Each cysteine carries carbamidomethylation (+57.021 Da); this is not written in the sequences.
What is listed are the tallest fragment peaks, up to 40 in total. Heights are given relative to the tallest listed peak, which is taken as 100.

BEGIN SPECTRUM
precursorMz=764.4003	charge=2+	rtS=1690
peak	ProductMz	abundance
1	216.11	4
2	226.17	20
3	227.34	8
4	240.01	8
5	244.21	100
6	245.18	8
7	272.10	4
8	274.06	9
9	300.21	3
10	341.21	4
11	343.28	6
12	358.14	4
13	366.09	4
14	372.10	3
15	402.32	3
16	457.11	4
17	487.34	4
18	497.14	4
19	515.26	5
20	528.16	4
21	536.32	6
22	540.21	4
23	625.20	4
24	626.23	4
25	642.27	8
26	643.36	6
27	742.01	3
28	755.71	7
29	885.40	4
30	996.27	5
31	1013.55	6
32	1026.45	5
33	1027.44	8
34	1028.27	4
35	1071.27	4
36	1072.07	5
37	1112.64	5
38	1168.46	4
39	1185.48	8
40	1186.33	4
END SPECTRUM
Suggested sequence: KSWLQNENANVPK
Posterior probability: 0.99
Calculated monoisotopic mass: 1526.7841 Da | Precursor mass error: +1.2 ppm | Share of listed intensity explained: 62% | Bonds covered: 9 of 12 | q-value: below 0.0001 | Protein match: Phosphoserine aminotransferase (serC, P80862) | Position in protein: 208-220 | Neutral mass: 1526.786 Da | Order taken from the database: K1-S2, N6-E7, P12-K13
What each peak is: b2 216.11 | y2-18 226.17 | y2 244.21 | y3 343.28 | b3 402.32 | y4 457.11 | a4 487.34 | b4-18 497.14 | b4 515.26 | y5 528.16 | b5-17 626.23 | y6 642.27 | y8 885.40 | y9 1013.55 | b10-17 1168.46 | b10 1185.48 | b10 M+1 1186.33

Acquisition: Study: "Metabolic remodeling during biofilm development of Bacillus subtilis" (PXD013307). Sample source (organism): Bacillus subtilis subsp. subtilis NCIB 3610 = ATCC 6051 = DSM 10. Sample conditions: strain: NCIB 3610; material: pellicle biofilm cells; time: 28 h. Digestion of the proteins employed trypsin. Fragmentation: HCD. Expect fragment mass errors of up to 0.5 m/z.